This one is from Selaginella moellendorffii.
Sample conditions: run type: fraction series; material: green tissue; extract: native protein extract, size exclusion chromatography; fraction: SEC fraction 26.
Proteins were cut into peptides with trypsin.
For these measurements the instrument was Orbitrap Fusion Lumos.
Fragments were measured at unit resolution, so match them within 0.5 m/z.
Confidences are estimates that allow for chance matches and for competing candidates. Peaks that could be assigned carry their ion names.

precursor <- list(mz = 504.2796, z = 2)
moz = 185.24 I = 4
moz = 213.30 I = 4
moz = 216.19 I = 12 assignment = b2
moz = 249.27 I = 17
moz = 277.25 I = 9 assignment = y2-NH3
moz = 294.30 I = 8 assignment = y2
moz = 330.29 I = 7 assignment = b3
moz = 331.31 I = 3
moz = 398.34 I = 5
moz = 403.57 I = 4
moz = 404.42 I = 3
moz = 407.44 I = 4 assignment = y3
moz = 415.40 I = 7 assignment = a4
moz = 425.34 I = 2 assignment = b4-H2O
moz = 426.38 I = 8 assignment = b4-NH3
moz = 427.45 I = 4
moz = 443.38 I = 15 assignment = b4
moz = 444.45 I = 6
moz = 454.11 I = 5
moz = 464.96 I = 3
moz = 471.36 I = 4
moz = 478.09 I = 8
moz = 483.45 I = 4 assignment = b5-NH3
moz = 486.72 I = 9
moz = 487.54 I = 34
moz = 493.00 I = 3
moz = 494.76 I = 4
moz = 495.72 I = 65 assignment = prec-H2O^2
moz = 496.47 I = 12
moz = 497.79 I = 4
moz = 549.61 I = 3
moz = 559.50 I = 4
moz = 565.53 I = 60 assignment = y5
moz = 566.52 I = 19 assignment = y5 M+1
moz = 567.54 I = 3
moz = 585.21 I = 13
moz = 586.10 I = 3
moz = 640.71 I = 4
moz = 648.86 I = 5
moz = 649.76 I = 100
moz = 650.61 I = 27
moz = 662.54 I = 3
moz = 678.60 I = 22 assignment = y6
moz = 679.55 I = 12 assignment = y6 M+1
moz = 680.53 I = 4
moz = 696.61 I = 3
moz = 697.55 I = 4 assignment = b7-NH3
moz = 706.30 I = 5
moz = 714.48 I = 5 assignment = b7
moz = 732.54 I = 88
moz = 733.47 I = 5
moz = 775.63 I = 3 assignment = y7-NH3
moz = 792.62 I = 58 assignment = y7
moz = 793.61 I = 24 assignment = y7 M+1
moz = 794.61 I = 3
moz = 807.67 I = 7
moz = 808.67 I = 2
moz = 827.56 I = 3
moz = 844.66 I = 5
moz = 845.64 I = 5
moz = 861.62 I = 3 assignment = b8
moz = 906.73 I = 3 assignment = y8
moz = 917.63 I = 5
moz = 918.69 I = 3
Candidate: TNNLGTIFK - very strong
Chemical formula: C45H74N12O14
Mass error: -0.1 ppm
Intensity explained: 45%
Cleavages seen: 7 of 8